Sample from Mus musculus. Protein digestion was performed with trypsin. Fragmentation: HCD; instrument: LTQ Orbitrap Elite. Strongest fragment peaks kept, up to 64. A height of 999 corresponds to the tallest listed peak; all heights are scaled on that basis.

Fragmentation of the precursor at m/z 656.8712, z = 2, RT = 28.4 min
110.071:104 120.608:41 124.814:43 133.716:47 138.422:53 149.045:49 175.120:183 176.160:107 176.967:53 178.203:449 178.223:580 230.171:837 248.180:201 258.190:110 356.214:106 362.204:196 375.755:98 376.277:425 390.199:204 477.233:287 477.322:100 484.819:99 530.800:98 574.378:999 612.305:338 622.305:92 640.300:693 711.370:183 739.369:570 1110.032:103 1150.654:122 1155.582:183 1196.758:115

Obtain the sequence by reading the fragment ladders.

Precursor record: m/z 656.8712 | charge 2+ | neutral mass 1311.728 Da.

y fragments, read from the C-terminus, starting with one water and one proton (19.018):
y1 376.277: +357.259 = K(+229.16)
y2 477.322: +101.045 = T
y3 574.378: +97.056 = P
What is left from the last y ion to MH+: 738.36 = an open gap

b fragments, read from the N-terminus, starting with one proton (1.007):
b1 390.199: +389.192 = C(+57.02) with the terminal +229.16
b2 477.233: +87.034 = S
b3 640.300: +163.067 = Y
b4 739.369: +99.069 = V
End of the b ladder to MH+ - H2O: 555.36 = an open gap

Matched peptide: (tmt)-C(cam)SYVPTK(tmt). Calculated mass: 1311.726 Da.

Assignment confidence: very strong, 99%
Peak identities: {"230.17": "cleaved tag", "362.20": "a1", "376.28": "y1", "390.20": "b1", "477.23": "b2", "477.32": "y2", "574.38": "y3", "612.31": "a3", "640.30": "b3", "711.37": "a4", "739.37": "b4"}